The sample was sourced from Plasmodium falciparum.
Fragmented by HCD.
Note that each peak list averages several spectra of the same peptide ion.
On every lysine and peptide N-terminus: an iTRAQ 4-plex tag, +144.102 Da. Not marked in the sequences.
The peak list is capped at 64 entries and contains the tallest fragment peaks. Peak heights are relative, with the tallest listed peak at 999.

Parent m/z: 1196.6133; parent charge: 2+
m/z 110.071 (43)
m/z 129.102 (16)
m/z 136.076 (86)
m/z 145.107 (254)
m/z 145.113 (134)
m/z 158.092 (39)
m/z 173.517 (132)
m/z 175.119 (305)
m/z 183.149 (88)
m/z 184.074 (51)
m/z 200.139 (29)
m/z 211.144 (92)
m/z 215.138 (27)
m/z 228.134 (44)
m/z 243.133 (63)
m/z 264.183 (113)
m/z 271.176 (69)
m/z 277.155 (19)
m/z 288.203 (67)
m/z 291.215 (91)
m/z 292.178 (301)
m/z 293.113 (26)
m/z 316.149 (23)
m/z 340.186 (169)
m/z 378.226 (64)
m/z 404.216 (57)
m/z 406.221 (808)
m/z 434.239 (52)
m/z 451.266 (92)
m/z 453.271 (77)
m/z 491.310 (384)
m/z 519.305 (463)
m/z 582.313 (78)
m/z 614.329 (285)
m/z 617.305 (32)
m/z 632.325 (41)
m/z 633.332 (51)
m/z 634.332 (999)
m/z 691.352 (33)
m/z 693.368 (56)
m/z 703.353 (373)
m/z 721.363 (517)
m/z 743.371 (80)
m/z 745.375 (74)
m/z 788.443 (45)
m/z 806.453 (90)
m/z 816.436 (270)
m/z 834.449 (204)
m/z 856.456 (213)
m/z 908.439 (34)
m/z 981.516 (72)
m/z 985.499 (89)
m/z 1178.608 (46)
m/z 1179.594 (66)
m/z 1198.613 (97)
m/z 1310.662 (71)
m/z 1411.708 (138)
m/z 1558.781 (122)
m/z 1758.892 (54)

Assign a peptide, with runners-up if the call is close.
FNIDSLFTDPLELEYYLR
Conf.: 99%

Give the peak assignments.
634.332 -> b(4), 406.221 -> b(2), 721.363 -> b(5), 519.305 -> b(3), 491.310 -> a(3), 703.353 -> b(5)-18, 175.119 -> y(1), 292.178 -> b(1), 614.329 -> y(4), 816.436 -> b(6)-18, 145.107 -> tag ion, 856.456 -> y(6), 834.449 -> b(6), 340.186 -> internal PLE, 1411.708 -> y(11), 1558.781 -> y(12), 264.183 -> a(1), 211.144 -> internal PL, 451.266 -> y(3), 806.453 -> a(6), 985.499 -> y(7), 183.149 -> internal PL-28, 136.076 -> immonium Y, 743.371 -> y(5), 582.313 -> internal PLELE, 453.271 -> internal PLEL, 745.375 -> internal PLELEY, 981.516 -> b(7), 1310.662 -> y(10), 271.176 -> y(2)-17, 288.203 -> y(2), 1179.594 -> y(9)-17 iso1, 378.226 -> a(2), 243.133 -> internal LE, 693.368 -> a(5), 1758.892 -> y(14), 434.239 -> y(3)-17, 1178.608 -> y(9)-17, 228.134 -> internal NI, 158.092 -> y(1)-17, 617.305 -> b(4)-17, 200.139 -> internal NI-28, 215.138 -> internal LE-28, 293.113 -> internal EY, 316.149 -> internal IDS, 277.155 -> internal YL

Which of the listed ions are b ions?
b1, b2, b3, b4, b5, b6 and b7.

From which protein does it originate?
Merozoite surface protein 1 (MSP1, Q8I0U8), residues 378 to 395.

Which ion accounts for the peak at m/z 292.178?
You are looking at b(1) at m/z 292.178, which corresponds to the first residue (F), charge 1+.